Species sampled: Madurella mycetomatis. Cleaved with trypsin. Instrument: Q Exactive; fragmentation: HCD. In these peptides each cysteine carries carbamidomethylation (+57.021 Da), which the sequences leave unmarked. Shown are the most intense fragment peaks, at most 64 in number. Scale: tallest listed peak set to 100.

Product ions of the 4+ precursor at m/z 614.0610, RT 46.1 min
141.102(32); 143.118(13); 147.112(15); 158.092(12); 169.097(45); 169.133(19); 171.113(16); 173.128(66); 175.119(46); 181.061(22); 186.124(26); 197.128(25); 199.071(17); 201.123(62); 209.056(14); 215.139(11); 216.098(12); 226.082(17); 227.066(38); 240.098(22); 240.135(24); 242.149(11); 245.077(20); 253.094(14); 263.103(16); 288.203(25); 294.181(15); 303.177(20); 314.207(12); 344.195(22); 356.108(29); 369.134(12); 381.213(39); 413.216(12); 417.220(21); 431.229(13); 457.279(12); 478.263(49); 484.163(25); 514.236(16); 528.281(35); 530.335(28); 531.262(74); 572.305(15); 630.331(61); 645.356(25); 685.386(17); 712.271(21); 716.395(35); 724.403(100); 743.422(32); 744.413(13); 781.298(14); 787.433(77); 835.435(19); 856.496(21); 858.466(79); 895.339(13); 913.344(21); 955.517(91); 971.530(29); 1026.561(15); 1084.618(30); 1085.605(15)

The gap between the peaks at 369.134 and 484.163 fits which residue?
The gap comes to 115.029. The residue that fits is aspartate (D), residue mass 115.027.

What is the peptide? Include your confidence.
ACHDEVSNITGGKLDILVNNAGR [almost certain, 99%]

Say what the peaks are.
175.119 y1 +R | 303.177 y3 +AG | 417.220 y4 +N | 531.262 y5 +N | 630.331 y6 +V | 743.422 y7 +L | 856.496 y8 +I | 971.530 y9 +D | 1084.618 y10 +L | 369.134 b3 +ACH | 484.163 b4 +D | 712.271 b6 +EV | 913.344 b8 +SN | 158.092 y1-NH3 | 514.236 y5-NH3 | 781.298 b7-H2O | 895.339 b8-H2O | 216.098 internal-TGG | 344.195 internal-TGGK

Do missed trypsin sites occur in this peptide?
1, located after K13.